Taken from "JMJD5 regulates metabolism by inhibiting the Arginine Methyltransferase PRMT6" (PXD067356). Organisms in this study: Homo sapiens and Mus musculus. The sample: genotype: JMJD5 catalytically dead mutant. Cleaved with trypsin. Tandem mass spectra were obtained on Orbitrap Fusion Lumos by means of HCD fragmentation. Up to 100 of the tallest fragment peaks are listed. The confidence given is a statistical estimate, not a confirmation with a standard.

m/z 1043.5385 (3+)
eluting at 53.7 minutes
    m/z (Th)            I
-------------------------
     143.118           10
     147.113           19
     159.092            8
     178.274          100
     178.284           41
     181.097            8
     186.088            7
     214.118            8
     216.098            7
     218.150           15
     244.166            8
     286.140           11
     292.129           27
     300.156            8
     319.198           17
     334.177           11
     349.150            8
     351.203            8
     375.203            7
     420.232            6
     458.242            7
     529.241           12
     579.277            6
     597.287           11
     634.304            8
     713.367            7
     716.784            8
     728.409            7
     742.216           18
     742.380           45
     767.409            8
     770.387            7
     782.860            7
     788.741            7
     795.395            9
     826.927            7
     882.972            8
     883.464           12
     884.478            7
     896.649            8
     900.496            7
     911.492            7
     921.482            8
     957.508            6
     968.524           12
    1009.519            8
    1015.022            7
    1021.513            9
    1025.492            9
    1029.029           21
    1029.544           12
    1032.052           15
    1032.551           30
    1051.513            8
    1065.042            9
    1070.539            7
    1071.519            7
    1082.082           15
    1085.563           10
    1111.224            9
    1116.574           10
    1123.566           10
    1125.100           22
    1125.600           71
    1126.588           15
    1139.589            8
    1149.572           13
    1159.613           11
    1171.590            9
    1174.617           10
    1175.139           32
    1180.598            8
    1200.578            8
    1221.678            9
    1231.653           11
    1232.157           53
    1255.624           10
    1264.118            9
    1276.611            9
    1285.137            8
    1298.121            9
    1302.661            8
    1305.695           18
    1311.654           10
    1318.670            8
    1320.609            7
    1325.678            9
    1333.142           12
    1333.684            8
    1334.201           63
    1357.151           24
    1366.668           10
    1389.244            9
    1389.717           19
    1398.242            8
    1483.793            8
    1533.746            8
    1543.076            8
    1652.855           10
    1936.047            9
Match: no reliable match
Precursor neutral mass: 3127.594 Da